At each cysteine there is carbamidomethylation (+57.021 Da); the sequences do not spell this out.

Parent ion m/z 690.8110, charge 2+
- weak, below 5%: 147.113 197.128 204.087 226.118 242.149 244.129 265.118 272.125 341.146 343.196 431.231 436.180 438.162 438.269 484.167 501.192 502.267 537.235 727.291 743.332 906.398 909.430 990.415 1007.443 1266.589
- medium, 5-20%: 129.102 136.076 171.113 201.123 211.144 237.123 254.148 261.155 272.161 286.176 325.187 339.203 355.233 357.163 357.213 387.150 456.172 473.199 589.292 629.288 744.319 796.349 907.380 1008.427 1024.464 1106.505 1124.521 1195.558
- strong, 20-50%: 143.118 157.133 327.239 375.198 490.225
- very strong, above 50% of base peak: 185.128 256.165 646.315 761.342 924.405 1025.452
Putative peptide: CPVDLSTATCEK - 0.90
PTMs: only the fixed ones
Calculated mass: 1379.6061 Da
Explained intensity: 6%
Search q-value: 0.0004
Order not shown by the fragments: C1-V3, S6-A8, C10-E11
Fragment assignments: 129.102 is y1-H2O+, 147.113 is y1+, 357.163 is b3+, 436.180 is y3+, 537.235 is y4+, 796.349 is y7+, 909.430 is y8+, 1007.443 is y9-NH3+, 1024.464 is y9+, 1106.505 is y10-NH3+

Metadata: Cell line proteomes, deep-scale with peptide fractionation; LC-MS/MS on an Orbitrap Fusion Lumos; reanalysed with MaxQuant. Protease used: trypsin. For these measurements the instrument was Orbitrap Fusion Lumos.